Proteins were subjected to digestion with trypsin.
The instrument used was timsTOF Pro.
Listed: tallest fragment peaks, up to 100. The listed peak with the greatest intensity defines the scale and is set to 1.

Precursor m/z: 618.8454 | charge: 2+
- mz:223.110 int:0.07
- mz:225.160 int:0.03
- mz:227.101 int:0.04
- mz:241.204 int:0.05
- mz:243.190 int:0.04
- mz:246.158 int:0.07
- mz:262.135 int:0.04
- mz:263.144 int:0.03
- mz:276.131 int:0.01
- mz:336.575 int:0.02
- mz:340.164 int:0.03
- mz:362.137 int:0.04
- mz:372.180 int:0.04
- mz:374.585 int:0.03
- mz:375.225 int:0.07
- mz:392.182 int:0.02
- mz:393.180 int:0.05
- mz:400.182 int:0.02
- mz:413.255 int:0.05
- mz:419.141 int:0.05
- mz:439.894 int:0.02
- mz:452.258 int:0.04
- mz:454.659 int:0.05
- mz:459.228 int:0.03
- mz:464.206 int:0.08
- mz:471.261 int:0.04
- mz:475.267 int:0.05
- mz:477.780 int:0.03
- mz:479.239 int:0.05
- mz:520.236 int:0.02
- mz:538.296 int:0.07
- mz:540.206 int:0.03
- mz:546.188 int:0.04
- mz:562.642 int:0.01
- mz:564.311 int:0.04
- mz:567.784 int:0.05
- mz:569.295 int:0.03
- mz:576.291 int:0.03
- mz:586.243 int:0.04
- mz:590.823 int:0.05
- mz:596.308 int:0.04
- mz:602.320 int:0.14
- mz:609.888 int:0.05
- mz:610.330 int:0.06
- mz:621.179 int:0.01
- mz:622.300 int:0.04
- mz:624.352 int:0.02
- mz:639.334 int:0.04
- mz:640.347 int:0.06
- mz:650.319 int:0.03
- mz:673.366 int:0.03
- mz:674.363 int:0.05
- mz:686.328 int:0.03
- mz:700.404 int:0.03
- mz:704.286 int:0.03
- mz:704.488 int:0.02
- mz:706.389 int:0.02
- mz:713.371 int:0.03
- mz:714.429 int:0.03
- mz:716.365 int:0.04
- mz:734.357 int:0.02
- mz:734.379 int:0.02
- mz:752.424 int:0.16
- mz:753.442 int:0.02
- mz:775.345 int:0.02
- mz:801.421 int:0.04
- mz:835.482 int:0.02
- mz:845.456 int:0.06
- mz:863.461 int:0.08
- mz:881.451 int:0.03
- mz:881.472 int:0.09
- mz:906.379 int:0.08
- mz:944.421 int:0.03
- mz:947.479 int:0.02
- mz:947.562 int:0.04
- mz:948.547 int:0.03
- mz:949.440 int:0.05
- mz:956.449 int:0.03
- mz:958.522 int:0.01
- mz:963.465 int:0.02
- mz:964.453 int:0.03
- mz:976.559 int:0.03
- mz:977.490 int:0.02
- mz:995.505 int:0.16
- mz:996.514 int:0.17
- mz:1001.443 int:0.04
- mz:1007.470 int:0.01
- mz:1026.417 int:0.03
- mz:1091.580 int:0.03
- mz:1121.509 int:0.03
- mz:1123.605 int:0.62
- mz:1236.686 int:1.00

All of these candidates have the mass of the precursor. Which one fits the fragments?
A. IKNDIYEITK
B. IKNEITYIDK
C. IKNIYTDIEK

Candidate B, IKNEITYIDK.

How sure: firm, 99%
Fragment annotation: 225.160 [b2-NH3] | 262.135 [y2] | 375.225 [y3] | 392.182 [internal-YID] | 538.296 [y4] | 610.330 [precursor-NH3++] | 622.300 [y5-NH3] | 639.334 [y5] | 752.424 [y6] | 845.456 [b7-NH3] | 863.461 [y7-H2O] | 881.451 [y7] | 958.522 [b8-NH3] | 977.490 [y8-H2O] | 995.505 [y8] | 996.514 [y8 isotope] | 1123.605 [y9] | 1236.686 [precursor]